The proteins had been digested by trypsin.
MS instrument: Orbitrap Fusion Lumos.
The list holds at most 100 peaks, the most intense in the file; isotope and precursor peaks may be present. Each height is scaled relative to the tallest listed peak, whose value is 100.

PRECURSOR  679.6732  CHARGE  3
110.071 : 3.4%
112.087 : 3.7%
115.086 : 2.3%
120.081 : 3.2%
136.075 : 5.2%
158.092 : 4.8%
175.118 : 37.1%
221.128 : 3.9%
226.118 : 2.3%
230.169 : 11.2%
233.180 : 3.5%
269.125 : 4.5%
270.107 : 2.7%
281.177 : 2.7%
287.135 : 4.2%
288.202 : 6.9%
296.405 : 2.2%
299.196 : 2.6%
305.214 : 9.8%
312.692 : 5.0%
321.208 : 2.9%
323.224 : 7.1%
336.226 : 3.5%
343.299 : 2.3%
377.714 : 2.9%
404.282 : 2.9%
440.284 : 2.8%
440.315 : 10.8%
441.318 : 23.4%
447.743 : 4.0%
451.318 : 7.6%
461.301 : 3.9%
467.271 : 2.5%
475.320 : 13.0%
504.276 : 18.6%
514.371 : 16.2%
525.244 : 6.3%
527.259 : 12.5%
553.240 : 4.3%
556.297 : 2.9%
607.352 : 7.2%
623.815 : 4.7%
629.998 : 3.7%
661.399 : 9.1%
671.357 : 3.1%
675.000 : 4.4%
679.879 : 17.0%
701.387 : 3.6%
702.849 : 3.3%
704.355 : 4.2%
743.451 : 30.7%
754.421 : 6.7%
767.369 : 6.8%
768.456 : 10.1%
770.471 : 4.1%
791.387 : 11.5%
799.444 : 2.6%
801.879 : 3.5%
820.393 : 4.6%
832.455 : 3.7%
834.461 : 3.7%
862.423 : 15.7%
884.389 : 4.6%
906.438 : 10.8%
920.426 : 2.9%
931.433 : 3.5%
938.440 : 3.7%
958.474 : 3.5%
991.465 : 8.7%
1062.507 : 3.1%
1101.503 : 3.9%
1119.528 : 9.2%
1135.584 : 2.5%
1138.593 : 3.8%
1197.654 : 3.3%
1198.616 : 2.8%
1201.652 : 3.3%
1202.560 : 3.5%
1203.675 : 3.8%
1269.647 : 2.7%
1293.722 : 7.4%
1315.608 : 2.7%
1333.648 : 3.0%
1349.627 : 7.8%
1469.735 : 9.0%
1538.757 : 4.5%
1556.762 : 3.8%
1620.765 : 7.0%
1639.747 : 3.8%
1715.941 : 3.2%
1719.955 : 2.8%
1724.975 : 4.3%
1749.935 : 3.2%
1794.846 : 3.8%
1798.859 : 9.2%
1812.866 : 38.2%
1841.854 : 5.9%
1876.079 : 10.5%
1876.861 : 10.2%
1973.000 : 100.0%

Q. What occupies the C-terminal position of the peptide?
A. R, that is, arginine.

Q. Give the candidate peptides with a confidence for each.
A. [+304.2071]-YRFM[+15.9949]GAEASAESIER
Posterior probability: 99%
Next best: none close

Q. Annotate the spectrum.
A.
m/z 175.118: y1
m/z 743.451: a3
m/z 504.276: y4
m/z 862.423: y8
m/z 791.387: y7
m/z 305.214: tag ion
m/z 1119.528: y11
m/z 1469.735: b11-CH4SO
m/z 991.465: y9
m/z 1349.627: y13-CH4SO
m/z 607.352: b2-NH3
m/z 1620.765: b12
m/z 767.369: b11++
m/z 754.421: b3-NH3
m/z 136.075: imm Y
m/z 312.692: b2++
m/z 158.092: y1-NH3
m/z 623.815: b8++
m/z 704.355: y6
m/z 287.135: y2-NH3
m/z 1101.503: y11-H2O
m/z 1556.762: b12-CH4SO
m/z 112.087: imm R-NH3
m/z 958.474: b5-NH3
m/z 801.879: b12-H2O++
m/z 1202.560: y12-CH4SO
m/z 702.849: b10++
m/z 120.081: imm F
m/z 1062.507: y10
m/z 1333.648: b9
m/z 377.714: b3-NH3++
m/z 440.284: a1
m/z 1269.647: b9-CH4SO